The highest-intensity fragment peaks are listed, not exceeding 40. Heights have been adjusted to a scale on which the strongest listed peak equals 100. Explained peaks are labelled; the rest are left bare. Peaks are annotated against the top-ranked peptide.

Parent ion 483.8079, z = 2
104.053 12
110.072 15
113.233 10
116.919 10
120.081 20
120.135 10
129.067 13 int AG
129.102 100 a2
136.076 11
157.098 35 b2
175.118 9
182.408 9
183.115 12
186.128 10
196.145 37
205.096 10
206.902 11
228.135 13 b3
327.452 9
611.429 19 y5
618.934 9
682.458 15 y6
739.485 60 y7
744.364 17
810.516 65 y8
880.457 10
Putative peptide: GVAGALRPLL
Estimated probability: 85%
Formula: C44H79N13O11 | Monoisotopic mass: 965.6022 Da | Precursor error: -1.0 ppm | Explained intensity: 58% | Cleavages seen: 4 of 9 | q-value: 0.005 | From protein: Cytochrome b-c1 complex subunit Rieske, mitochondrial (Uqcrfs1, Q9CR68) | Residues: 21-30 | Observed mass: 965.601 Da | Order not shown by the fragments: G1-V2, L6-L10

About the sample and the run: Sample organism: Mus musculus. Proteolysis was carried out with trypsin. Precursors were fragmented using HCD; instrument: Orbitrap Exploris 480.